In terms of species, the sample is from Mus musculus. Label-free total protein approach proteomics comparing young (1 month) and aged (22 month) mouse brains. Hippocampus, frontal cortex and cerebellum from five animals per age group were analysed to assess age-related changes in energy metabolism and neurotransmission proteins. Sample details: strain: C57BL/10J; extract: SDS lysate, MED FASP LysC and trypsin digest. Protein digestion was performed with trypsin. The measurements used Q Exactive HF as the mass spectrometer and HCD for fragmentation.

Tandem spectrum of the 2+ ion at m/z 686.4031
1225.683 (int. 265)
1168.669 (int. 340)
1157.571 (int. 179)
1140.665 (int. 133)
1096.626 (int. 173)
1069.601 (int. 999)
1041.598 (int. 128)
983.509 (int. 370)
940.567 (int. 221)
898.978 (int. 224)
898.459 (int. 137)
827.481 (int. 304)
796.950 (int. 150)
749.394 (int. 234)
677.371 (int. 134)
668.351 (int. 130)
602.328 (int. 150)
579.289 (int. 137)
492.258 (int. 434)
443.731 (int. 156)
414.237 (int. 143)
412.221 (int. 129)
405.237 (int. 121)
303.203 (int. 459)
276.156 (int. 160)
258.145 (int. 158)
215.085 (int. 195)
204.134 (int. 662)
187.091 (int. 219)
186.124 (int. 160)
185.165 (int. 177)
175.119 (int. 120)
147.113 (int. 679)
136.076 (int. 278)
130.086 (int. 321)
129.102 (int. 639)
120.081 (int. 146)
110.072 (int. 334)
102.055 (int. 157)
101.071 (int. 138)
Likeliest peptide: GRIATLASGLEVGK, strong
Modified residues: none; Elemental formula: C59H106N18O19; Calculated mass: 1370.7882 Da; Mass error: +2.5 ppm; Intensity explained: 55%; Bonds covered: 5 of 13; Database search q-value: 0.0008; Source protein: Sodium/potassium-transporting ATPase subunit alpha-3 (Atp1a3, Q6PIC6); Residues: 258-271; Organism: Mus musculus; Cleavage: one end was not made by the enzyme
Assigned peaks: 102.06 = imm. E | 129.10 = y1-H2O | 130.09 = y1-NH3 | 147.11 = y1 | 186.12 = y2-H2O | 204.13 = y2 | 258.15 = int(SGL) | 303.20 = y3 | 405.24 = b9-H2O++ | 414.24 = b9++ | 827.48 = b9 | 940.57 = b10 | 1069.60 = b11 | 1140.67 = y12-H2O | 1168.67 = b12 | 1225.68 = b13